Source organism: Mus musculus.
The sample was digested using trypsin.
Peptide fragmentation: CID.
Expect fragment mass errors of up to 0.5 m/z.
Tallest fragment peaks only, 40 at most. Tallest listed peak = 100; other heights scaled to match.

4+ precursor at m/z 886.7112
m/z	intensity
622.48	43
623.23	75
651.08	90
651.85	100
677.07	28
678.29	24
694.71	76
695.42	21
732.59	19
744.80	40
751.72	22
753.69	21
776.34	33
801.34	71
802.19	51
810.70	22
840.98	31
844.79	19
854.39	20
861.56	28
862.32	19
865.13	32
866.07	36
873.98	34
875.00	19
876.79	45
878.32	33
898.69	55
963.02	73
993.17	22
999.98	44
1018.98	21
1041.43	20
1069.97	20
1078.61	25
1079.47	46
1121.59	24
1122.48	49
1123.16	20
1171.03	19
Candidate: [+229.1629]-SVVDSLDIESMTIEDEYSGPK[+229.1629]LEDGK[+229.1629], 90%
PTMs: a TMT 6/10/11-plex tag on the N-terminus, a TMT 6/10/11-plex tag on K21 and a TMT 6/10/11-plex tag on K26; Elemental formula: C145[13C]12H254N31[15N]3O55S; Calculated mass: 3542.8158 Da; Error: -0.0 ppm; Intensity explained: 17%; Bond coverage: 4 of 25; From protein: Serine/threonine-protein phosphatase 5 (Ppp5c, Q60676); Protein positions: 160-185; Observed mass: 3542.816 Da; Residues whose order the peaks leave open: S1-I13, D15-Y17, G19-K26
Peak identities: y13^2 at 963.02, y12^2 at 898.69, b18^2 at 1122.48, b14-18^2 at 866.07, b17^2 at 1078.61, b13^2 at 810.70